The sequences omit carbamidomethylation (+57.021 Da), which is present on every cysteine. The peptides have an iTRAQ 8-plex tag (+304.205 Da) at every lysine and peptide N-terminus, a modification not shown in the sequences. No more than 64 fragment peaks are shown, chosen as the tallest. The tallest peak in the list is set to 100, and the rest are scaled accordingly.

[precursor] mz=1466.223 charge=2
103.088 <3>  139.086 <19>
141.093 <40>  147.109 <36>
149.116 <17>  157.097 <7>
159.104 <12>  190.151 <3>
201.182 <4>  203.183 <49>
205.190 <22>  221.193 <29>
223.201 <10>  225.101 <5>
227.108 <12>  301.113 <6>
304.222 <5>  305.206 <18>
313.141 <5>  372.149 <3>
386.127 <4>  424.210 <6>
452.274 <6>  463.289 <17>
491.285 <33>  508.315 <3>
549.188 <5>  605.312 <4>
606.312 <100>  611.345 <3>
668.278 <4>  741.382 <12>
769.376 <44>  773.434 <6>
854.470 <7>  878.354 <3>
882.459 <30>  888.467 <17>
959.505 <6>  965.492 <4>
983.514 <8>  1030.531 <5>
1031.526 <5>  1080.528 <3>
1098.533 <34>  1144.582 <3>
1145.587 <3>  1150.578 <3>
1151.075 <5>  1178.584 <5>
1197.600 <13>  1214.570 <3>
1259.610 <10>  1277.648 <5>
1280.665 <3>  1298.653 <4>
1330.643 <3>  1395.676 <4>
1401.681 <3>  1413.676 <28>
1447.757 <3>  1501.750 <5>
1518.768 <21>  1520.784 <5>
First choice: WDYITDVTDPNKEDAANDAAV - 0.99
Modifications: only the fixed ones | Monoisotopic mass: 2930.4395 Da | Bonds covered: 10 of 20 | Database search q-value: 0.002 | Protein: Angiotensin-converting enzyme (C7M84_002895, A0A3R7PPB7) | Residues: 20-40 | Termini: one end was not made by the enzyme | Stretches of unproven order: P10-D14, A15-V21
Peaks accounted for: [(301.113, "int(AND)"), (372.149, "int(DAAN)"), (463.289, "a1"), (491.285, "b1"), (606.312, "b2"), (741.382, "a3"), (769.376, "b3"), (854.470, "a4"), (882.459, "b4"), (888.467, "int(PNKED)"), (959.505, "int(PNKEDA)"), (965.492, "b5-H2O"), (983.514, "b5"), (1080.528, "b6-H2O"), (1098.533, "b6"), (1151.075, "b14²⁺"), (1197.600, "b7"), (1280.665, "b8-H2O"), (1298.653, "b8"), (1395.676, "b9-H2O"), (1413.676, "b9"), (1501.750, "y12-NH3"), (1518.768, "y12")]

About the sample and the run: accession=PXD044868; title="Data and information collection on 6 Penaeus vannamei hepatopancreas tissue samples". In terms of species, the sample is from Penaeus vannamei. Recorded for this sample: material: hepatopancreas; treatment: white spot syndrome virus infection; time: 12 h post infection. Proteins were subjected to digestion with trypsin. Measured on Q Exactive HF.